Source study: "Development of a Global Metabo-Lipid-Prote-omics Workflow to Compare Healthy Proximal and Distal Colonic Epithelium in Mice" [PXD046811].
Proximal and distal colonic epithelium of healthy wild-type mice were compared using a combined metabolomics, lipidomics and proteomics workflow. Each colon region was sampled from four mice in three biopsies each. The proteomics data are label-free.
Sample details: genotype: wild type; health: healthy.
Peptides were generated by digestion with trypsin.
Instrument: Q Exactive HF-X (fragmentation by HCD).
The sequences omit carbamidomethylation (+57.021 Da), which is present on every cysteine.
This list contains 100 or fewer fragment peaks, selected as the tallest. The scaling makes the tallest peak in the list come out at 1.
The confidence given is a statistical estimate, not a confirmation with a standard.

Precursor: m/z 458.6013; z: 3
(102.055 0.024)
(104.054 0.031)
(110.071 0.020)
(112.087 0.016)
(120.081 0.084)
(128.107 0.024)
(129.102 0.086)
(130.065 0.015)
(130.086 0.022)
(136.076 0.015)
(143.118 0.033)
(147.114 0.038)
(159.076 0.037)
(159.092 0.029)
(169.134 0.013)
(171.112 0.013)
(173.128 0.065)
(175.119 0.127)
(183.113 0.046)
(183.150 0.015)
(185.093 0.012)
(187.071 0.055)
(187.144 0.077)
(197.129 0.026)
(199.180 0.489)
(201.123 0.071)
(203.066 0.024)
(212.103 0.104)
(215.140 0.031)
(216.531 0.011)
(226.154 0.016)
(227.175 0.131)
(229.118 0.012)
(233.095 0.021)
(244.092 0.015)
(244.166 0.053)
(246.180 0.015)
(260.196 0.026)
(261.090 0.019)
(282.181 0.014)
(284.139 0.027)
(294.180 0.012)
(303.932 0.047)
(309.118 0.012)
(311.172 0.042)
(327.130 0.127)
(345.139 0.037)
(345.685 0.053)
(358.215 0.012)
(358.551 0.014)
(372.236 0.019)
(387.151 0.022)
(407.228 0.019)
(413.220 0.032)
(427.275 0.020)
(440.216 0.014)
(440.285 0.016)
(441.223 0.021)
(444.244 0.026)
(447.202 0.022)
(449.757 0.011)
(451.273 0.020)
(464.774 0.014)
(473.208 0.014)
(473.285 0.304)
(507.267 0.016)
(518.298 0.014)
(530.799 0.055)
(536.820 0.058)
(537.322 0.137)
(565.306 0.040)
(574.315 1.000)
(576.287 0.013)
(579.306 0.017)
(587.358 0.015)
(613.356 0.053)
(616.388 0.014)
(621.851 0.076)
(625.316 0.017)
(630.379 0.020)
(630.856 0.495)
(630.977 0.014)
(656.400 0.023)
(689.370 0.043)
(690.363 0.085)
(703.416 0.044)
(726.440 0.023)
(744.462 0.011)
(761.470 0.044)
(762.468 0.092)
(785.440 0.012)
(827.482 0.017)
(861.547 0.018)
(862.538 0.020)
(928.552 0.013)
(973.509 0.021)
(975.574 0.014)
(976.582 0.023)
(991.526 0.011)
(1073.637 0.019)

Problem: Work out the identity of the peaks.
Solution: y1 at 175.119; y4 at 630.379; y5^2 at 372.236; y7^2 at 473.285; y8^2 at 530.799; y9^2 at 574.315; y10^2 at 630.856; b2 at 227.175; y3-17 at 427.275; y4-17 at 613.356; y5-17 at 726.440; y6-17 at 827.482; y7-17^2 at 464.774; y9-18^2 at 565.306; y10-18^2 at 621.851; a2 at 199.180; int. LS-28 at 173.128; int. LS-18 at 183.113; int. TL-28 at 187.144; int. TL-18 at 197.129; int. LS at 201.123; int. SD at 203.066; int. TL at 215.140; R-17 immonium at 112.087; W immonium at 159.092

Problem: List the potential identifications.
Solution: ILSDTTLWLRR, probability 0.99

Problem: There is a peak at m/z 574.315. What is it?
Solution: Identity of m/z 574.315: y9^2 - the last 9 residues (SDTTLWLRR), charge 2+.